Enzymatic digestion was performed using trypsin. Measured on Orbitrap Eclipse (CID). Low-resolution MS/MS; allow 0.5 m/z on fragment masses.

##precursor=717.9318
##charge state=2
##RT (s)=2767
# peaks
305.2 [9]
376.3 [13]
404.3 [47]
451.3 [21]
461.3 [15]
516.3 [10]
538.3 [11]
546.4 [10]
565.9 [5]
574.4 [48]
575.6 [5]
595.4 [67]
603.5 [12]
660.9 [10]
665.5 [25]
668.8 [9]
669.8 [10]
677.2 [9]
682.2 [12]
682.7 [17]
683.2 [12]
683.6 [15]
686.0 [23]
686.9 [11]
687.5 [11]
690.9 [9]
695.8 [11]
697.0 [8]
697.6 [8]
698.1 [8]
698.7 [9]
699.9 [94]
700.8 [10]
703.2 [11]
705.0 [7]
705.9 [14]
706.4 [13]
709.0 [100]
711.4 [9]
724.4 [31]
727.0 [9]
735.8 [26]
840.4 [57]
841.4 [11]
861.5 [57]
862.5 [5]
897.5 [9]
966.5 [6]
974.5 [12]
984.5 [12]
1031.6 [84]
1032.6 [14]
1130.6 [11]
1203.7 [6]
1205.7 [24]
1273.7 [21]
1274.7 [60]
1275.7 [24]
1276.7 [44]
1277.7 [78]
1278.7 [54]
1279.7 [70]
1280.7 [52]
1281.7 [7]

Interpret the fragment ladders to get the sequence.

Precursor: m/z 717.9318; charge: 2+; neutral mass: 1433.849 Da.

The y ions, taken from the C-terminus, build up from water plus a proton (19.018):
y1 451.3: +432.3 = K(+304.21)
y2 538.3: +87.0 = S
y3 595.4: +57.1 = G
y4 724.4: +129.0 = E
y5 861.5: +137.1 = H
y6 974.5: +113.0 = L/I
y7 1031.6: +57.1 = G
What is left from the last y ion to MH+: 403.3 = V with the terminal +304.21

The b series is read from the N-terminus and starts from a proton (1.007):
b1 404.3: +403.3 = V with the terminal +304.21
b2 461.3: +57.0 = G
b3 574.4: +113.1 = L/I
b4 711.4: +137.0 = H
b5 840.4: +129.0 = E
b6 897.5: +57.1 = G
b7 984.5: +87.0 = S
The whole peptide (MH+ - H2O) lies 432.3 above the last b ion, matching K(+304.21)

Record: peptide [TMTpro]-VGLHEGSK[TMTpro], matched; mass 1433.849 Da, calculated. Telling L from I takes more than these masses.

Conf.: 99%
Fragment assignments: a1 at 376.3, b1 at 404.3, y1 at 451.3, b2 at 461.3, y7^2+ at 516.3, y2 at 538.3, a3 at 546.4, b3 at 574.4, b3 isotope at 575.6, y3 at 595.4, y4-H2O at 706.4, parent-H2O^2+ at 709.0, b4 at 711.4, y4 at 724.4, b5 at 840.4, b5 isotope at 841.4, y5 at 861.5, y5 isotope at 862.5, b6 at 897.5, b7-H2O at 966.5, y6 at 974.5, b7 at 984.5, y7 at 1031.6, y7 isotope at 1032.6